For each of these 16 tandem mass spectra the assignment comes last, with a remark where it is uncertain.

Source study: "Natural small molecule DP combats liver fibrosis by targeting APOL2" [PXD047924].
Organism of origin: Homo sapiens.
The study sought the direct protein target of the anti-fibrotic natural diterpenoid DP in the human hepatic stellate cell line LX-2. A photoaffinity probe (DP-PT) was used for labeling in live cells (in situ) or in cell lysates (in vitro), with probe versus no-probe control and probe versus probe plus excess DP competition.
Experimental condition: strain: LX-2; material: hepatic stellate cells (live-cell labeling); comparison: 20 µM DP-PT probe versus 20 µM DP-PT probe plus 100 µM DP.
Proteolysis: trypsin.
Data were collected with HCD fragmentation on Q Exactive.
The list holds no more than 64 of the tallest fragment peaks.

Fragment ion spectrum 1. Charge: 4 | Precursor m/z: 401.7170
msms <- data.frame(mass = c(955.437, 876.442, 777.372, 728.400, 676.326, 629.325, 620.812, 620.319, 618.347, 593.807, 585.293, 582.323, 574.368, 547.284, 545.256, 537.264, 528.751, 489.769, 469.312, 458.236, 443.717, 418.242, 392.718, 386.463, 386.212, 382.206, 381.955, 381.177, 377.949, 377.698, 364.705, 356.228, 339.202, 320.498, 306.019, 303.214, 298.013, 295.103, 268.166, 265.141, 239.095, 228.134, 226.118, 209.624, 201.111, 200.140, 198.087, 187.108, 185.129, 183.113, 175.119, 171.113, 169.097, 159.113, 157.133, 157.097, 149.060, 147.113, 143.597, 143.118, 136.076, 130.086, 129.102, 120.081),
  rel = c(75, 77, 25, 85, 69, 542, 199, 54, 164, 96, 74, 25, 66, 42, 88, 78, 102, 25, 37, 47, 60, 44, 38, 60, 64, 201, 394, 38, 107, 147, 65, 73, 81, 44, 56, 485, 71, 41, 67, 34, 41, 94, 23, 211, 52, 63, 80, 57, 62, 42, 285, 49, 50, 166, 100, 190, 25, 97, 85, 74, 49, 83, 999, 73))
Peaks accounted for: no ion series assigned
What it could be: unknown

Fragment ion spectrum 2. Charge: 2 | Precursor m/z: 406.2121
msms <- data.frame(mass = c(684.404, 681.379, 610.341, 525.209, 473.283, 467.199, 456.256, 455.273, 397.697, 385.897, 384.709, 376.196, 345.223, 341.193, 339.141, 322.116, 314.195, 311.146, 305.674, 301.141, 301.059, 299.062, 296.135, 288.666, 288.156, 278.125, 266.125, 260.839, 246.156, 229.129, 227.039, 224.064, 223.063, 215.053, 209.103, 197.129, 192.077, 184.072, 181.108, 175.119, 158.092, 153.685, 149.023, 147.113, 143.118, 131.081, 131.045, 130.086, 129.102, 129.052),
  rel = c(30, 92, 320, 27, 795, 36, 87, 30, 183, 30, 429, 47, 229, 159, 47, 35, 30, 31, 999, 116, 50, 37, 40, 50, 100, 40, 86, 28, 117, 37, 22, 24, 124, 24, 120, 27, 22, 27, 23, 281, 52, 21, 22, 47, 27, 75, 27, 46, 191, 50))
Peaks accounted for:
mz,ion
175.12,y1 +R
246.16,y2 +A
345.22,y3 +V
473.28,y4 +Q
610.34,y5 +H
305.67,y5^2
681.38,y6 +A
341.19,y6^2
131.05,b1 +[Carbamyl]-S
339.14,b3 +AH
467.20,b4 +Q
158.09,y1-17
229.13,y2-17
455.27,y4-18
456.26,y4-17
184.07,b2-18
311.15,a3
397.70,precursor-17^2
181.11,int(AH-28)
209.10,int(AH)
266.13,int(HQ)
What it could be: {"[Carbamyl]-SAHQVAR": 0.90}

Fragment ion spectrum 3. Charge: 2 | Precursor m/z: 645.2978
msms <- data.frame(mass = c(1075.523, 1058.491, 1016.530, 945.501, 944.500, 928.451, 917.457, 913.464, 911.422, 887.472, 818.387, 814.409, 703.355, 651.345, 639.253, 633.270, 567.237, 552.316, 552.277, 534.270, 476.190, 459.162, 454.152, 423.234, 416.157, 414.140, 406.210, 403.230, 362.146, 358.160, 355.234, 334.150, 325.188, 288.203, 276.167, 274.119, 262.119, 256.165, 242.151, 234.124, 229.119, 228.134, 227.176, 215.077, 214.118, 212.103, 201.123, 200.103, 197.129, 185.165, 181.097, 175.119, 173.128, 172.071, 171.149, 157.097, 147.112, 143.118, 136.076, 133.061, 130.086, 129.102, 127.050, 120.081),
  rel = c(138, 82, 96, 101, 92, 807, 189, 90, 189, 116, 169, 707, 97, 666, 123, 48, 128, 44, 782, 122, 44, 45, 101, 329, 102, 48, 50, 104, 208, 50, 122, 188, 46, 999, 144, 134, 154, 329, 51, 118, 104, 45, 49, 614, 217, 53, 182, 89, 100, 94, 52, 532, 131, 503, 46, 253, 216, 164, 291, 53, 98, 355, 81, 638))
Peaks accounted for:
mz,ion
175.12,y1 +R
276.17,y2 +T
423.23,y3 +F
552.28,y4 +E
651.35,y5 +V
814.41,y6 +Y
928.45,y7 +N
1075.52,y8 +F
215.08,b2 +[Carbamyl]-GN
362.15,b3 +F
476.19,b4 +N
639.25,b5 +Y
406.21,y3-17
534.27,y4-18
911.42,y7-17
1058.49,y8-17
459.16,b4-17
334.15,a3
201.12,int(VE-28)
229.12,int(VE)
234.12,int(NF-28)
262.12,int(NF)
120.08,F immonium
136.08,Y immonium
What it could be: {"[Carbamyl]-GNFNYVEFTR": 0.90}

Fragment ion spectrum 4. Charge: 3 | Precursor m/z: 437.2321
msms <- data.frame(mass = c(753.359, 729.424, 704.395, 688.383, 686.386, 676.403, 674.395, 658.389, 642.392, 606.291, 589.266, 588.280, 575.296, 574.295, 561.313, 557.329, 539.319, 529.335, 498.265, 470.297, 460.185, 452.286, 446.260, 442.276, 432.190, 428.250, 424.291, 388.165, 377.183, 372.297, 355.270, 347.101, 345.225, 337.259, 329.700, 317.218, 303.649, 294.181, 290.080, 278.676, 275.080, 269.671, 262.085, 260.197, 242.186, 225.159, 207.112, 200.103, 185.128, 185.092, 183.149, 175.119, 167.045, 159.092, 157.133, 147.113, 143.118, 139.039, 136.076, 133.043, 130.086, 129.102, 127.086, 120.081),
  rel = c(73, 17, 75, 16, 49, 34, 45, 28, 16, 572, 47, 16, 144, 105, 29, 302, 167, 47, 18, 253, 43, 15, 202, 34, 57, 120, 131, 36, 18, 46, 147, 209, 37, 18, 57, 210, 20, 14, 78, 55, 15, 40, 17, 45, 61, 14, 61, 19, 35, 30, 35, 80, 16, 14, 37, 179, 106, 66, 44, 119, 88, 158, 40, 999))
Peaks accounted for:
mz,ion
147.11,y1 +K
260.20,y2 +L
317.22,y3 +G
446.26,y4 +E
606.29,y5 +C[Carbamidomethyl]
303.65,y5^2
753.36,y6 +F
377.18,y6^2
242.19,b2 +K[Methyl]V
355.27,b3 +L
470.30,b4 +D
557.33,b5 +S
704.40,b6 +F
129.10,y1-18
130.09,y1-17
428.25,y4-18
588.28,y5-18
589.27,y5-17
225.16,b2-17
337.26,b3-18
452.29,b4-18
539.32,b5-18
686.39,b6-18
529.34,a5
676.40,a6
262.09,int(C[Carbamidomethyl]E-28)
290.08,int(C[Carbamidomethyl]E)
347.10,int(C[Carbamidomethyl]EG)
460.19,int(C[Carbamidomethyl]EGL)
120.08,F immonium
133.04,C(cam) immonium
What it could be: {"K[Methyl]VLDSFC[Carbamidomethyl]EGLK": 0.90}

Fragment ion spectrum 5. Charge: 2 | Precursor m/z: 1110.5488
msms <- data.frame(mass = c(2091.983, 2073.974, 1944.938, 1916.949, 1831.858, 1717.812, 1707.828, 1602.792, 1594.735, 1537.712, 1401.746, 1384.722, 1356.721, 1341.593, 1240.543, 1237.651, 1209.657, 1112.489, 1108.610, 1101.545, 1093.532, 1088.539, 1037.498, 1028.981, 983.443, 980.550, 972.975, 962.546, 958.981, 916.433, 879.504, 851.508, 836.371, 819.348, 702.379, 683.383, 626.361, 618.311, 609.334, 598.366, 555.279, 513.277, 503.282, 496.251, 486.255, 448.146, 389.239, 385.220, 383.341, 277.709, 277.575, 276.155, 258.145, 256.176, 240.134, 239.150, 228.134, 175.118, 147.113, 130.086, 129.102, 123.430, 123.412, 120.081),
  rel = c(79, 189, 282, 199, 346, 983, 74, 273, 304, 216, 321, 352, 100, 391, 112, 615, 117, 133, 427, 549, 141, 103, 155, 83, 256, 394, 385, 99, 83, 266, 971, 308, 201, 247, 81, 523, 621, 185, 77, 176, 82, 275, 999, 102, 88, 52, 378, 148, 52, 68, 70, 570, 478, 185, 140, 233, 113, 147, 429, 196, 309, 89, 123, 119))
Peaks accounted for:
mz,ion
147.11,y1 +K
276.16,y2 +E
389.24,y3 +L
503.28,y4 +N
618.31,y5 +D
836.37,y6 +W[Dioxidation]
983.44,y7 +F
1112.49,y8 +E
1240.54,y9 +Q
1341.59,y10 +T
1537.71,y12 +PV
1594.74,y13 +G
1707.83,y14 +L
256.18,b2 +VR
385.22,b3 +E
513.28,b4 +Q
626.36,b5 +L
683.38,b6 +G
879.50,b8 +PV
980.55,b9 +T
1108.61,b10 +Q
1237.65,b11 +E
1384.72,b12 +F
1602.79,b13 +W[Dioxidation]
1717.81,b14 +D
1831.86,b15 +N
916.43,b15^2
1944.94,b16 +L
972.98,b16^2
2073.97,b17 +E
1037.50,b17^2
129.10,y1-18
130.09,y1-17
258.15,y2-18
486.26,y4-17
819.35,y6-17
239.15,b2-17
496.25,b4-17
609.33,b5-17
962.55,b9-18
1028.98,b17-17^2
598.37,a5
851.51,a8
1209.66,a11
1356.72,a12
1916.95,a16
1101.55,precursor-18^2
228.13,int(NL)
448.15,int(W[Dioxidation]DN)
555.28,int(PVTQE)
120.08,F immonium
What it could be: {"VREQLGPVTQEFW[Dioxidation]DNLEK": 0.90}

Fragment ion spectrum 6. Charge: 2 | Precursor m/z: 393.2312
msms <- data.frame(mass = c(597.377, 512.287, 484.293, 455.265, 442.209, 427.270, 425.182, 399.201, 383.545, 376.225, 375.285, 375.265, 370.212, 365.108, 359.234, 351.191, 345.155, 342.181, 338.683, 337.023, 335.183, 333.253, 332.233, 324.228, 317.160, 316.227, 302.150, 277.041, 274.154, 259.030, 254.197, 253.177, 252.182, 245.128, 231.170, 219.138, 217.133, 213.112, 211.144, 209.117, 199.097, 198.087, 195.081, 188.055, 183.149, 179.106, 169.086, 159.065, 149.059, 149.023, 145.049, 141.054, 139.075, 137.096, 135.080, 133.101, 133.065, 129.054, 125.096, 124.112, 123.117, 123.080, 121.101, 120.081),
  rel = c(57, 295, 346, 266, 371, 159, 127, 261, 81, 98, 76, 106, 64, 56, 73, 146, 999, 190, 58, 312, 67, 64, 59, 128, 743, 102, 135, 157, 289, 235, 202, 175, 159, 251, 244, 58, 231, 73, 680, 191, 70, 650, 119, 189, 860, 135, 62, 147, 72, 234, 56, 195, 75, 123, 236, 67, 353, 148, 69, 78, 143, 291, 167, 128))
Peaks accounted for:
mz,ion
231.17,y2 +IV
198.09,b2 +[Carbamyl]-GP
345.16,b3 +F
442.21,b4 +P
317.16,a3
324.23,int(PII)
342.18,int(PFP)
455.27,int(PFPI)
120.08,F immonium
What it could be: {"[Carbamyl]-GPFPIIV": 0.90}

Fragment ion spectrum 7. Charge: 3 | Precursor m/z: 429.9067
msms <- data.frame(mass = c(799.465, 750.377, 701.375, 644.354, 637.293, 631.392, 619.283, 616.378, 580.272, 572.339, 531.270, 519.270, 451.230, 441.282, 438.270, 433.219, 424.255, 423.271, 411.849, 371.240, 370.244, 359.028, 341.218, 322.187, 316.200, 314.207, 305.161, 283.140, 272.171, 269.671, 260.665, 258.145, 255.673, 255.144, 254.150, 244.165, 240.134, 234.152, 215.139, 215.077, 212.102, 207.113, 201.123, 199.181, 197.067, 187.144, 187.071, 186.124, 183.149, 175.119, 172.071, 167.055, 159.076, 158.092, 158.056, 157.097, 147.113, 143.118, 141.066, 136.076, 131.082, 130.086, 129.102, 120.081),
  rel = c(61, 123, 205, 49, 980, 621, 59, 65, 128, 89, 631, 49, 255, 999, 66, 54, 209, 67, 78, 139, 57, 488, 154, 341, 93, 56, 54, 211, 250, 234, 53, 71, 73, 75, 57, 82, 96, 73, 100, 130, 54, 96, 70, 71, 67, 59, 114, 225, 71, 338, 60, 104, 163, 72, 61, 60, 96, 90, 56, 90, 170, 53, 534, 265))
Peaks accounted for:
mz,ion
175.12,y1 +R
322.19,y2 +F
451.23,y3 +E
580.27,y4 +E
637.29,y5 +G
750.38,y6 +L
370.24,b3 +QK[Methyl]V
441.28,b4 +A
269.67,b5^2 +P
158.09,y1-17
305.16,y2-17
433.22,y3-18
619.28,y5-18
254.15,b2-17
423.27,b4-18
424.26,b4-17
260.67,b5-18^2
644.35,precursor^2
159.08,int(GE-28)
187.07,int(GE)
120.08,F immonium
What it could be: {"QK[Methyl]VAPLGEEFR": 0.85}

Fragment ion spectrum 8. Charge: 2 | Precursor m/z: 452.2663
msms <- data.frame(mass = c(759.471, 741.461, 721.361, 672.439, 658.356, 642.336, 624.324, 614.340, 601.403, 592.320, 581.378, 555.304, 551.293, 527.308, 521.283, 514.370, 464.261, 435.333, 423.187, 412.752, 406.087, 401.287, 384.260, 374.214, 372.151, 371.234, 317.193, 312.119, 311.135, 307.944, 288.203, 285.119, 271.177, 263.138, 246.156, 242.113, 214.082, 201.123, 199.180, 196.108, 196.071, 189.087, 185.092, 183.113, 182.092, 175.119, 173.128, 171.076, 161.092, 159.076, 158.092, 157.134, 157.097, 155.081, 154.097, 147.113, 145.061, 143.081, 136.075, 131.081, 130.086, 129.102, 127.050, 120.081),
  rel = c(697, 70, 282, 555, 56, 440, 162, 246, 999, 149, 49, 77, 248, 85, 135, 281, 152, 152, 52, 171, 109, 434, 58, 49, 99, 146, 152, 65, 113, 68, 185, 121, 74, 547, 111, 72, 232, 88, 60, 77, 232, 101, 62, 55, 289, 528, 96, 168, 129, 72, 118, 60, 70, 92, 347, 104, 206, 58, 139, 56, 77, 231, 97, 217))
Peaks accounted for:
mz,ion
175.12,y1 +R
288.20,y2 +L
401.29,y3 +I
514.37,y4 +I
601.40,y5 +S
672.44,y6 +A
759.47,y7 +S
145.06,b1 +[Carbamyl]-T
158.09,y1-17
271.18,y2-17
384.26,y3-17
741.46,y7-18
371.23,y7-18^2
214.08,b2-18
285.12,b3-18
372.15,b4-18
131.08,int(SA-28)
159.08,int(SA)
173.13,int(SI-28)
183.11,int(SI-18)
201.12,int(SI)
What it could be: {"[Carbamyl]-TSASIILR": 0.90}

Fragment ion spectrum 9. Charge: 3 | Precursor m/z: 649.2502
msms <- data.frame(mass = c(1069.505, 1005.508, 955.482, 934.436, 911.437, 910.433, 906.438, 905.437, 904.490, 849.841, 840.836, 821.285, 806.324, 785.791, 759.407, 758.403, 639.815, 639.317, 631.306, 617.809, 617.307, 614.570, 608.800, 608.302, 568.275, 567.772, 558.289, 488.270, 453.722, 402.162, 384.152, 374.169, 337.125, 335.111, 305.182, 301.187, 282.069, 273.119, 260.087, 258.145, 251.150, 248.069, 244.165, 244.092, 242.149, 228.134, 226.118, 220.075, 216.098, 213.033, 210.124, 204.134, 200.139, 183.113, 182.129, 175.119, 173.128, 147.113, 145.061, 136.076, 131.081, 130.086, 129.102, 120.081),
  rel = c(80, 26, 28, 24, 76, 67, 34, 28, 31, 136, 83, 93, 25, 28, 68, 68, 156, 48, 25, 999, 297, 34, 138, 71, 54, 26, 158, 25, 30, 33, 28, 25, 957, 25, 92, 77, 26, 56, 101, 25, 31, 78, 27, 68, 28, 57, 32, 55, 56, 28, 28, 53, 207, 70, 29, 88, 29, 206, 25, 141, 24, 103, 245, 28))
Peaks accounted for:
mz,ion
147.11,y1 +K
204.13,y2 +G
305.18,y3 +T
337.13,y6^2 +NTD[Cation:Ca]
806.32,y16^2
849.84,y17^2 +S
248.07,b2 +SC[Carbamidomethyl]
129.10,y1-18
130.09,y1-17
840.84,y17-18^2
220.08,a2
120.08,F immonium
What it could be: {"SC[Carbamidomethyl]SGVEFSTSGSSNTDTGK plus a calcium ion in place of two protons (+37.947 Da), site not determined": 0.40}

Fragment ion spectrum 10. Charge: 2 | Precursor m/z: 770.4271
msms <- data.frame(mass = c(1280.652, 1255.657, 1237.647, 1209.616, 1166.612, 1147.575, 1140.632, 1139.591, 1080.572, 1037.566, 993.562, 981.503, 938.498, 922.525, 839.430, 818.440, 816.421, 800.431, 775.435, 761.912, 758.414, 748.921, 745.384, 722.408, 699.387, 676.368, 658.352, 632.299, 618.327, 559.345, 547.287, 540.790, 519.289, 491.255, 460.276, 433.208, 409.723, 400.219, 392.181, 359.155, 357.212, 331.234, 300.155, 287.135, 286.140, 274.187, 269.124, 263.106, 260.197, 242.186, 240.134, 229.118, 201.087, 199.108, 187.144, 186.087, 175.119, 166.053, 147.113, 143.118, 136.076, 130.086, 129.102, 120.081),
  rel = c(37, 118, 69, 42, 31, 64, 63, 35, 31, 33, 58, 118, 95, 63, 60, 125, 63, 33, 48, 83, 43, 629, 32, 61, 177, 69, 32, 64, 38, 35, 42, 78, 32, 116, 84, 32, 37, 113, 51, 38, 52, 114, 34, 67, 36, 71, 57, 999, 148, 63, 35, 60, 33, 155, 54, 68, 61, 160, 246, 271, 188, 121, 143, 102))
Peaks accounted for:
mz,ion
147.11,y1 +K
260.20,y2 +I
331.23,y3 +A
460.28,y4 +E
559.35,y5 +V
722.41,y6 +Y
922.53,y8 +TV
993.56,y9 +A
1140.63,y10 +F
1255.66,y11 +D
400.22,b3 +[Carbamidomethyl]-VKD
547.29,b4 +F
618.33,b5 +A
818.44,b7 +TV
409.72,b7^2
981.50,b8 +Y
491.26,b8^2
1080.57,b9 +V
540.79,b9^2
1209.62,b10 +E
1280.65,b11 +A
130.09,y1-17
242.19,y2-18
1237.65,y11-18
800.43,b7-18
129.10,a1
519.29,a4
761.91,precursor-17^2
300.16,int(VEA)
392.18,int(YVE)
120.08,F immonium
136.08,Y immonium
What it could be: {"[Carbamidomethyl]-VKDFATVYVEAIK": 0.70}

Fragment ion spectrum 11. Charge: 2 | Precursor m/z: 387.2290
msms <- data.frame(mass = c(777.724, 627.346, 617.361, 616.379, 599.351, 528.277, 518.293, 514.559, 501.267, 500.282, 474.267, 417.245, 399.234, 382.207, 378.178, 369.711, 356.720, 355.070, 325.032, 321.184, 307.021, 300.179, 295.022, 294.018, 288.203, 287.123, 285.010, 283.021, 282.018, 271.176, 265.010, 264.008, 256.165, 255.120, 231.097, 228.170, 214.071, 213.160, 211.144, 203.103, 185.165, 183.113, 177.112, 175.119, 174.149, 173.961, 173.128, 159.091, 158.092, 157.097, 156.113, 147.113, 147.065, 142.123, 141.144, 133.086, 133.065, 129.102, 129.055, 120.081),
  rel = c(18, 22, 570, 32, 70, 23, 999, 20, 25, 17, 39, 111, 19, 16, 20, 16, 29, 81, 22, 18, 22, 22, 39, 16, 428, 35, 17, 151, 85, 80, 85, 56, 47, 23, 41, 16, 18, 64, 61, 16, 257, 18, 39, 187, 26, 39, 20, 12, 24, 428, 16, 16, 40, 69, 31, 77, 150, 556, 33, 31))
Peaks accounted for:
mz,ion
147.11,y1 +K
518.29,y4 +K[Carbamyl]AE
617.36,y5 +V
157.10,b2 +GV
256.17,b3 +V
627.35,b6 +K[Carbamyl]AE
500.28,y4-18
501.27,y4-17
599.35,y5-18
300.18,y5-18^2
129.10,a2
228.17,a3
271.18,int(VK[Carbamyl])
What it could be: {"GVVK[Carbamyl]AEK": 0.70}

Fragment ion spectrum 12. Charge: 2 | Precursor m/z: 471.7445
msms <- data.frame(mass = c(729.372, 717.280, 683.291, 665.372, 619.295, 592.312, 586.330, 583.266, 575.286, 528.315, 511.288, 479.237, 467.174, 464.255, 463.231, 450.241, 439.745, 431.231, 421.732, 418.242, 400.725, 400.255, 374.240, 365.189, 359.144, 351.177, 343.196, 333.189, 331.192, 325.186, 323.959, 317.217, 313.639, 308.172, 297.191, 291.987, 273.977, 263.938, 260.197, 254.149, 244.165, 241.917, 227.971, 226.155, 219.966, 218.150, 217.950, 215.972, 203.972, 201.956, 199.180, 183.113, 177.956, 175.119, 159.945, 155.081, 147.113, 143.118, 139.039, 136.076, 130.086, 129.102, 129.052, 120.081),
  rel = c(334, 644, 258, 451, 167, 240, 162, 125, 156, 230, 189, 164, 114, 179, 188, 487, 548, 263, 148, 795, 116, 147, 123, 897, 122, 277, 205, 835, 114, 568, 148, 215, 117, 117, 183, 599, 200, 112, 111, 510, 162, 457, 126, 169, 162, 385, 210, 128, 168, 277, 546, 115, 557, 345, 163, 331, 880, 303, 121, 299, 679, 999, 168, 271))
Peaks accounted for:
mz,ion
147.11,y1 +K
260.20,y2 +I
317.22,y3 +G
464.26,y4 +M[Oxidation]
592.31,y5 +Q
729.37,y6 +H
365.19,y6^2
421.73,y7^2 +L
351.18,b3 +[Carbamyl]-GLH
479.24,b4 +Q
313.64,b5^2 +M[Oxidation]
683.29,b6 +G
129.10,y1-18
130.09,y1-17
400.26,y4-64
528.32,y5-64
575.29,y5-17
665.37,y6-64
333.19,y6-64^2
619.30,b6-64
439.75,precursor-64^2
463.23,precursor-17^2
What it could be: {"[Carbamyl]-GLHQM[Oxidation]GIK": 0.85}

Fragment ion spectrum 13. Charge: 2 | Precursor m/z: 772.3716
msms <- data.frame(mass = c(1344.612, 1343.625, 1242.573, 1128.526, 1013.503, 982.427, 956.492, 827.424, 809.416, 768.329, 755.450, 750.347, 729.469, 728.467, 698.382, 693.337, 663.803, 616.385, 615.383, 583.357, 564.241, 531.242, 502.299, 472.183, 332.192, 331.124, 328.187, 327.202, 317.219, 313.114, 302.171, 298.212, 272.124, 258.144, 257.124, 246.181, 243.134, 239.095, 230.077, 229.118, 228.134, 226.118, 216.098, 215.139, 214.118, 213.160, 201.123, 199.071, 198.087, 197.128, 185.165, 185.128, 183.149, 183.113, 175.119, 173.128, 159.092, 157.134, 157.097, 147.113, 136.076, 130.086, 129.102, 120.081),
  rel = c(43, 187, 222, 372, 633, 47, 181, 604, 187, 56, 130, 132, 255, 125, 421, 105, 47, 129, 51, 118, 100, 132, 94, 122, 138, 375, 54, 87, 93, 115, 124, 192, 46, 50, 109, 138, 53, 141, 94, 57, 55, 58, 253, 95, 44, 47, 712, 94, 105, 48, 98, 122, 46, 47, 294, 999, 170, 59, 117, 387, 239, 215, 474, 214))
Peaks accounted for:
mz,ion
147.11,y1 +K
246.18,y2 +V
317.22,y3 +A
583.36,y5 +H[Oxidation]L
698.38,y6 +D
827.42,y7 +E
1013.50,y8 +W
1128.53,y9 +D
1242.57,y10 +N
1343.63,y11 +T
201.12,b2 +SL
302.17,b3 +T
531.24,b5 +ND
129.10,y1-18
130.09,y1-17
809.42,y7-18
663.80,y11-17^2
183.11,b2-18
173.13,a2
157.13,int(LA-28)
185.13,int(LA)
197.13,int(LT-18)
198.09,int(TN-18)
215.14,int(LT)
216.10,int(TN)
230.08,int(ND)
313.11,int(TND-18)
331.12,int(TND)
159.09,W immonium
What it could be: {"SLTNDWEDH[Oxidation]LAVK": 0.75}

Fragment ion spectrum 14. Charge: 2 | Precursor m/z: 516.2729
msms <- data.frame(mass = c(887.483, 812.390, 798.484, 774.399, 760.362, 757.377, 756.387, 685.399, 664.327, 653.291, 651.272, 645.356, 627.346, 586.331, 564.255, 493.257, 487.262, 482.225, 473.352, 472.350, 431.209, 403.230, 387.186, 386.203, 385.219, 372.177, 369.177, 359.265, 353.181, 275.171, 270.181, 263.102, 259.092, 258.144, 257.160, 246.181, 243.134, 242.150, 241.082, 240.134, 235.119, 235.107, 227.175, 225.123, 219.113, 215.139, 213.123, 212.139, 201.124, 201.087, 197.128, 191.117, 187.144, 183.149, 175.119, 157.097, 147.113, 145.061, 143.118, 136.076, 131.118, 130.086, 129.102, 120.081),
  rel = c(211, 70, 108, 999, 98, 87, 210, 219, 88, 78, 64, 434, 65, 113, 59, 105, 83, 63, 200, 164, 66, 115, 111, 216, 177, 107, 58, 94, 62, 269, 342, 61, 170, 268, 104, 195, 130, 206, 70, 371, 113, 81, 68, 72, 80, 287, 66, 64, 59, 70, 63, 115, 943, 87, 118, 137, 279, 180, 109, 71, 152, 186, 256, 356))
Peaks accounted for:
mz,ion
147.11,y1 +K
275.17,y2 +Q
403.23,y3 +Q
645.36,y5 +EL
774.40,y6 +E
887.48,y7 +I
145.06,b1 +[Carbamyl]-T
258.14,b2 +I
387.19,b3 +E
757.38,b6 +ELQ
129.10,y1-18
130.09,y1-17
257.16,y2-18
385.22,y3-18
386.20,y3-17
627.35,y5-18
756.39,y6-18
240.13,b2-18
369.18,b3-18
372.18,int(IEE)
What it could be: {"[Carbamyl]-TIEELQQK": 0.90}

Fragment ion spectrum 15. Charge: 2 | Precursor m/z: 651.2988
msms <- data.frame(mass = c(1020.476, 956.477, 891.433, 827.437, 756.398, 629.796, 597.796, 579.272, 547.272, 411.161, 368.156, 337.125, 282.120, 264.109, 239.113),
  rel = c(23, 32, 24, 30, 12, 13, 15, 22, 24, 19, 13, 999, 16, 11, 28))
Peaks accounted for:
mz,ion
891.43,y7
1020.48,y8 +E
579.27,y9^2 +H
282.12,b2 +[Carbamyl]-TH
411.16,b3 +E
756.40,y6-64
827.44,y7-64
956.48,y8-64
547.27,y9-64^2
264.11,b2-18
What it could be: {"[Carbamyl]-THEAQIQEM[Oxidation]R": 0.40}

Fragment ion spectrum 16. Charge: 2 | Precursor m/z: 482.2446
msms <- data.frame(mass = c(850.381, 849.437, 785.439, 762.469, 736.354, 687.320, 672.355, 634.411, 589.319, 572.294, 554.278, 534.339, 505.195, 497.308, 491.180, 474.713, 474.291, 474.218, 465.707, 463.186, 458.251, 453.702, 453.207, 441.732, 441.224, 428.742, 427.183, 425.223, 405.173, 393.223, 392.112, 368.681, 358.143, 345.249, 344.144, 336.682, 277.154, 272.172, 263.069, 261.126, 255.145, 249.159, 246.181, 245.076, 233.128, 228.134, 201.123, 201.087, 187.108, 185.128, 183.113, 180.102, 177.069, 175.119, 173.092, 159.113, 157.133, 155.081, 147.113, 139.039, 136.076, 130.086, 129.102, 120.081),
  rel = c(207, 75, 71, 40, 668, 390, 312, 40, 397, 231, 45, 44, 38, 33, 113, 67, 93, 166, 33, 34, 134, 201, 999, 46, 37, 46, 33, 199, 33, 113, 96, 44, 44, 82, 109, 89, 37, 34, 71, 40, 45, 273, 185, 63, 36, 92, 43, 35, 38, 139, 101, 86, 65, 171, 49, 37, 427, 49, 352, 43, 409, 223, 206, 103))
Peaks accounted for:
mz,ion
147.11,y1 +K
246.18,y2 +V
345.25,y3 +V
474.29,y4 +E
589.32,y5 +D
736.35,y6 +M[Oxidation]
368.68,y6^2
849.44,y7 +L
425.22,y7^2
228.13,b2 +[Carbamyl]-AL
129.10,y1-18
130.09,y1-17
572.29,y5-17
672.36,y6-64
336.68,y6-64^2
785.44,y7-64
393.22,y7-64^2
344.14,int(DEV)
392.11,int(M[Oxidation]DE)
491.18,int(M[Oxidation]DEV)
505.20,int(LM[Oxidation]DE)
What it could be: {"[Carbamyl]-ALM[Oxidation]DEVVK": 0.80}